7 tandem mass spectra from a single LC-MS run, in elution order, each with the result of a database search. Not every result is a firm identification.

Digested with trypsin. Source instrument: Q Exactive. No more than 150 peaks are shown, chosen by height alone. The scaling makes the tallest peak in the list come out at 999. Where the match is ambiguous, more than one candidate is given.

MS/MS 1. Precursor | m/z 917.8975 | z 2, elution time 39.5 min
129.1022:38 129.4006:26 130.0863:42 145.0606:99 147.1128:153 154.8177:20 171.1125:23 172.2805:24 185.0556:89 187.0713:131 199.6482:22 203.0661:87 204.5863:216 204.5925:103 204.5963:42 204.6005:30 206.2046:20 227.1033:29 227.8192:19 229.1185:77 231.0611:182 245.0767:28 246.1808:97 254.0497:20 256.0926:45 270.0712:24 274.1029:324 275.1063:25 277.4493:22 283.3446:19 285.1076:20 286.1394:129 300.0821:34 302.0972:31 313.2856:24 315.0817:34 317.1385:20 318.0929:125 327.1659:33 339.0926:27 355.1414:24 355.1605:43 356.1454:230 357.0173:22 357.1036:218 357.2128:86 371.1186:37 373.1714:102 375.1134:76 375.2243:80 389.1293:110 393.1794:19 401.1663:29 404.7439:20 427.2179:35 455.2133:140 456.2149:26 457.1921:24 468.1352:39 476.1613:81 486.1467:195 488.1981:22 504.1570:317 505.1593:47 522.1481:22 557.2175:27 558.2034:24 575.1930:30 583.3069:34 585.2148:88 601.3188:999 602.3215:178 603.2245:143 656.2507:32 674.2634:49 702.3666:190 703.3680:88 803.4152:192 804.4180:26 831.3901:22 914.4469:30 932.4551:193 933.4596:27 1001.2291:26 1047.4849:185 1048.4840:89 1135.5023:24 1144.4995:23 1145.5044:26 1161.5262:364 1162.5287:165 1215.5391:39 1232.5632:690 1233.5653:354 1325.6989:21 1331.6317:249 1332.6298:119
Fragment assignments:
- 147.1128: y1
- 246.1808: y2
- 375.2243: y3
- 601.3188: y5
- 702.3666: y6
- 803.4152: y7
- 932.4551: y8
- 1047.4849: y9
- 1161.5262: y10
- 1232.5632: y11
- 1331.6317: y12
- 245.0767: b2
- 389.1293: b4
- 504.1570: b5
- 603.2245: b6
- 674.2634: b7
- 129.1022: y1-H2O
- 130.0863: y1-NH3
- 357.2128: y3-H2O
- 583.3069: y5-H2O
- 914.4469: y8-H2O
- 1144.4995: y10-NH3
- 1215.5391: y11-NH3
- 371.1186: b4-H2O
- 486.1467: b5-H2O
- 585.2148: b6-H2O
- 656.2507: b7-H2O
- 476.1613: a5
- 145.0606: internal-SG
- 171.1125: internal-VA
- 185.0556: internal-DS-H2O
- 203.0661: internal-DS
- 227.1033: internal-PE
- 229.1185: internal-EV
- 286.1394: internal-DVA
- 356.1454: internal-PEE
- 375.1134: internal-DSGD
- 455.2133: internal-PEEV
- 457.1921: internal-TPEE
- 456.2149: internal-PEEV isotope
- 505.1593: b5 isotope
- 602.3215: y5 isotope
- 703.3680: y6 isotope
- 804.4180: y7 isotope
- 933.4596: y8 isotope
- 1048.4840: y9 isotope
- 1145.5044: y10-NH3 isotope
- 1162.5287: y10 isotope
- 1233.5653: y11 isotope
- 1332.6298: y12 isotope
Peptide matches:
* EDSGDVANDETTPEEVK (prob. 75%)

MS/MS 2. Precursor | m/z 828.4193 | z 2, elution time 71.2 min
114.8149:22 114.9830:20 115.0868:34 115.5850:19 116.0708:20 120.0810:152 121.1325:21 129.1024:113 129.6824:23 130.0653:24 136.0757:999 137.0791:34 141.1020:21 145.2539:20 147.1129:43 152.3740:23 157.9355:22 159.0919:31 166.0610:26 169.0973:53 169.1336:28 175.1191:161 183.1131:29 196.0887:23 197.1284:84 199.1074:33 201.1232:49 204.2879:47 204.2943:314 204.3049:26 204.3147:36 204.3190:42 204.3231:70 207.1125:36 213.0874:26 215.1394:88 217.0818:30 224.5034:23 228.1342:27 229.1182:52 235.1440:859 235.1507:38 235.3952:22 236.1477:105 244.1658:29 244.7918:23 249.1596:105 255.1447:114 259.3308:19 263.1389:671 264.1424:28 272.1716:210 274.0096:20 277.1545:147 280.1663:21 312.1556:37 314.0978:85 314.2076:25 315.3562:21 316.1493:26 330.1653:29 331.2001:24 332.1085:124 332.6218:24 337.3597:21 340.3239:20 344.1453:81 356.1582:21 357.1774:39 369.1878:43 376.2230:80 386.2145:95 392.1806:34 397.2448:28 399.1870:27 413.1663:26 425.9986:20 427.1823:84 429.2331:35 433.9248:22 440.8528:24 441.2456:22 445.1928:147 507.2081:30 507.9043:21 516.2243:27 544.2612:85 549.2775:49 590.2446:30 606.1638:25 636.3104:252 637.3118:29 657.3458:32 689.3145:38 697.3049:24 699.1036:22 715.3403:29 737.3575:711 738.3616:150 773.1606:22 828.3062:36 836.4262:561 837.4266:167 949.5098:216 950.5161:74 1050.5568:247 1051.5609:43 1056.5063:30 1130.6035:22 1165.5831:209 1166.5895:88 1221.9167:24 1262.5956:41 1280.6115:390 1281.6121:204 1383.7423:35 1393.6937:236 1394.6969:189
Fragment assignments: none
Peptide matches: unassigned

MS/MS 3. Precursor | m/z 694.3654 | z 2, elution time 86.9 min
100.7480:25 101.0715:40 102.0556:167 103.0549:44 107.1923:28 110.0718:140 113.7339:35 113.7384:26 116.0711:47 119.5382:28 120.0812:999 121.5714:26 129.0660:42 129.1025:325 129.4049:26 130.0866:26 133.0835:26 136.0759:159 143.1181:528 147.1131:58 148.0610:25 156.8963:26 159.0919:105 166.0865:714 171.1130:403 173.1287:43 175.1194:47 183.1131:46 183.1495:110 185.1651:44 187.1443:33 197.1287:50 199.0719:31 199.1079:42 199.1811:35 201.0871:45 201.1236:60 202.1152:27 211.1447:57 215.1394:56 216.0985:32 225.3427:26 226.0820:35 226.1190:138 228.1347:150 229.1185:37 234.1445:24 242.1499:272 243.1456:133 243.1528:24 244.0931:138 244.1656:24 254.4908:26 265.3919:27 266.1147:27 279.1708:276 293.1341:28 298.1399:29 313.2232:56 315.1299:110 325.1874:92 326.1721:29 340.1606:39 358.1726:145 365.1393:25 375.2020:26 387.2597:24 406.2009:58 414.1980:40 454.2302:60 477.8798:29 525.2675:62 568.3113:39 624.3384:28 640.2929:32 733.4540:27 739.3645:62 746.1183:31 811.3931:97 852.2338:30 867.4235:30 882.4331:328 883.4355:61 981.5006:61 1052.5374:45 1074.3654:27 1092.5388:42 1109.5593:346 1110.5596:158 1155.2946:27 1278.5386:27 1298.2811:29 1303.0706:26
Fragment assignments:
- 166.0865: y1
- 279.1708: y2
- 243.1456: b2
- 358.1726: b3
- 568.3113: b5
- 811.3931: b7
- 406.2009: b7(2+)
- 882.4331: b8
- 981.5006: b9
- 1052.5374: b10
- 1109.5593: b11
- 226.1190: b2-NH3
- 340.1606: b3-H2O
- 1092.5388: b11-NH3
- 101.0715: internal-AG-CO
- 129.0660: internal-AG
- 143.1181: internal-AV-CO
- 171.1130: internal-AV
- 183.1495: internal-PI-CO
- 201.0871: internal-EA
- 211.1447: internal-PI
- 216.0985: internal-NE-CO
- 226.0820: internal-NE-H2O
- 228.1347: internal-IN
- 242.1499: internal-AVA
- 244.0931: internal-NE
- 315.1299: internal-NEA
- 325.1874: internal-PIN
- 326.1721: internal-DPI
- 414.1980: internal-NEAV
- 454.2302: internal-PINE
- 525.2675: internal-PINEA
- 624.3384: internal-PINEAV
- 102.0556: imm. E
- 120.0812: imm. F
- 243.1528: internal-AVA isotope
- 883.4355: b8 isotope
- 1110.5596: b11 isotope
Peptide matches:
* NKDPINEAVAGLF (prob. 99%)
PTMs: none

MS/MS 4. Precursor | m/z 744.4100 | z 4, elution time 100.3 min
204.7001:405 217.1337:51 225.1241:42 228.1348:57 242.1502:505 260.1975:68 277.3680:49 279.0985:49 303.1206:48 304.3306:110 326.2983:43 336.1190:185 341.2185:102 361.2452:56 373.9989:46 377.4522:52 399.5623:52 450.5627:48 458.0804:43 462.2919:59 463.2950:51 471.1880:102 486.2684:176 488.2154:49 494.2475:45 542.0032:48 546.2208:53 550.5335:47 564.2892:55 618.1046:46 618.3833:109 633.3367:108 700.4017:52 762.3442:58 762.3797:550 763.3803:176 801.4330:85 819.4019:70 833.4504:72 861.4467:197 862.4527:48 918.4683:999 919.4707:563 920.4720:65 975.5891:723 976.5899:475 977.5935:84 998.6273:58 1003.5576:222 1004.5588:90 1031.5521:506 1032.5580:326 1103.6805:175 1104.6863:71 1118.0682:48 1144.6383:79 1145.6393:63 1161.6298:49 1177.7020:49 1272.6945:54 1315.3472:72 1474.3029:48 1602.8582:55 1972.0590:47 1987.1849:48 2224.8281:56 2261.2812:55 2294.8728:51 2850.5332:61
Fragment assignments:
- 260.1975: y2
- 361.2452: y3
- 462.2919: y4
- 618.3833: y6
- 975.5891: y9
- 1103.6805: y10
- 801.4330: y14(2+)
- 486.2684: b4
- 633.3367: b5
- 762.3797: b6
- 861.4467: b7
- 918.4683: b8
- 1031.5521: b9
- 1144.6383: b10
- 1272.6945: b11
- 833.4504: a7
- 1003.5576: a9
- 228.1348: internal-QV
- 242.1502: internal-LQ
- 279.0985: internal-YD
- 336.1190: internal-YDG
- 341.2185: internal-LQV
- 763.3803: b6 isotope
- 862.4527: b7 isotope
- 919.4707: b8 isotope
- 920.4720: b8 2nd isotope
- 976.5899: y9 isotope
- 977.5935: y9 2nd isotope
- 1004.5588: a9 isotope
- 1032.5580: b9 isotope
- 1104.6863: y10 isotope
- 1145.6393: b10 isotope
Peptide matches:
* LRTDFEVGILQVYDGYKPFIGVTTLK picked at isotope +2 (prob. 99%)
PTMs: none

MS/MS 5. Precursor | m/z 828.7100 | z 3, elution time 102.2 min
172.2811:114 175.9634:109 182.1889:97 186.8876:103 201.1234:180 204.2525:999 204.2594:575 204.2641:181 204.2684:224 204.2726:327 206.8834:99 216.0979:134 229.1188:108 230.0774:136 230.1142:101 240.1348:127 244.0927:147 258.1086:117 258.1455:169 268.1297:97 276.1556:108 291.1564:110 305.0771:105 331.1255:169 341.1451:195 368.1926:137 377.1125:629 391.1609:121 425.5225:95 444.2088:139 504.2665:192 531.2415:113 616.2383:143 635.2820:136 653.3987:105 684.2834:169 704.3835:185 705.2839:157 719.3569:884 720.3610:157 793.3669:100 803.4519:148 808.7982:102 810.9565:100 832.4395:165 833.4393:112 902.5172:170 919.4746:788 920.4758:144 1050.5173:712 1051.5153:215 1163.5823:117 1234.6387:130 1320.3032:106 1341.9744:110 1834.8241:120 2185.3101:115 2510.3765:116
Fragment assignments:
- 276.1556: y2
- 504.2665: y4
- 719.3569: y6
- 832.4395: y7
- 919.4746: y8
- 1050.5173: y9
- 1234.6387: y11
- 230.0774: b2
- 377.1125: b3
- 616.2383: b6
- 258.1455: y2-H2O
- 240.1348: internal-PAA
- 331.1255: internal-SQD
- 368.1926: internal-PAAQ
- 391.1609: internal-NEF
- 444.2088: internal-ISQD
- 720.3610: y6 isotope
- 833.4393: y7 isotope
- 920.4758: y8 isotope
- 1051.5153: y9 isotope
Peptide matches:
* DNM[Oxidation]PAAQNEFDAIMSISQDIEK picked at isotope +1 (prob. 99%)
PTMs: oxidation on M3

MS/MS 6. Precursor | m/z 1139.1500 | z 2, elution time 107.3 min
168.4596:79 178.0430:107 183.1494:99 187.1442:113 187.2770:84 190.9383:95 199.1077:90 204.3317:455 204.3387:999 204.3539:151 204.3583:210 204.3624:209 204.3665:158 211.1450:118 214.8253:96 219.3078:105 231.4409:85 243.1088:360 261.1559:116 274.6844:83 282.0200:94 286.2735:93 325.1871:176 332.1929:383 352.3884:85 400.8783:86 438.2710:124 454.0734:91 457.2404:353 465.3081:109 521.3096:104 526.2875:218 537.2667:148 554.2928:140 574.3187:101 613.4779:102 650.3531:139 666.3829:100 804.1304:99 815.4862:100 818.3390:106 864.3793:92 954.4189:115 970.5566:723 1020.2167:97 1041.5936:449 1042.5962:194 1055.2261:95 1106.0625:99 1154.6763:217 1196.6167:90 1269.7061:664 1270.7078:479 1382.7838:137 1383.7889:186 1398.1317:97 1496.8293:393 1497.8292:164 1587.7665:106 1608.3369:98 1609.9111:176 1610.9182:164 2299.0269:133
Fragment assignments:
- 261.1559: y3
- 332.1929: y4
- 574.3187: y6
- 970.5566: y10
- 1041.5936: y11
- 1154.6763: y12
- 1269.7061: y13
- 1382.7838: y14
- 1496.8293: y15
- 1609.9111: y16
- 457.2404: b4
- 554.2928: b5
- 325.1871: b3-H2O
- 537.2667: b5-NH3
- 650.3531: b6-NH3
- 187.1442: a2
- 183.1494: internal-PI-CO
- 199.1077: internal-PT
- 211.1450: internal-PI
- 243.1088: internal-QN
- 438.2710: internal-NPIL
- 526.2875: internal-PTVVE
- 666.3829: internal-PILNID
- 1042.5962: y11 isotope
- 1270.7078: y13 isotope
- 1383.7889: y14 isotope
- 1497.8292: y15 isotope
- 1610.9182: y16 isotope
Peptide matches:
* TLQNPILNIDIAPTVVELAGGK picked at isotope +1 (prob. 99%)
PTMs: none

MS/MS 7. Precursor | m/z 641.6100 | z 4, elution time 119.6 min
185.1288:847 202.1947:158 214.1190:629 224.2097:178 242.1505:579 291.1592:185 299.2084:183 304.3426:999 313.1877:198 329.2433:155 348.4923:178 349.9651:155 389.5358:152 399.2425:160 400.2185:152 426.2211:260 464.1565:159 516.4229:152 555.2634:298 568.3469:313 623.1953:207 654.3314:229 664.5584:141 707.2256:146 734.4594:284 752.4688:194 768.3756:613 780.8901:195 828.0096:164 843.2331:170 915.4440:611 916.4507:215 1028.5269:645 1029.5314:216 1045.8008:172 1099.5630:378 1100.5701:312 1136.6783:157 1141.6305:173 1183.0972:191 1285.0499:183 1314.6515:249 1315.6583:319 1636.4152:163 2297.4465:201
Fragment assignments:
- 426.2211: y4
- 555.2634: y5
- 654.3314: y6
- 768.3756: y7
- 915.4440: y8
- 1028.5269: y9
- 1099.5630: y10
- 1314.6515: y12
- 185.1288: b2
- 242.1505: b3
- 568.3469: b7
- 752.4688: b9
- 734.4594: b9-H2O
- 214.1190: internal-VN
- 313.1877: internal-VVN
- 400.2185: internal-NTAL
- 916.4507: y8 isotope
- 1029.5314: y9 isotope
- 1100.5701: y10 isotope
- 1315.6583: y12 isotope
Peptide matches:
* LAGIGVGLAALGGVVNTALFNVEGGHR picked at isotope +1 (prob. 90%)
PTMs: none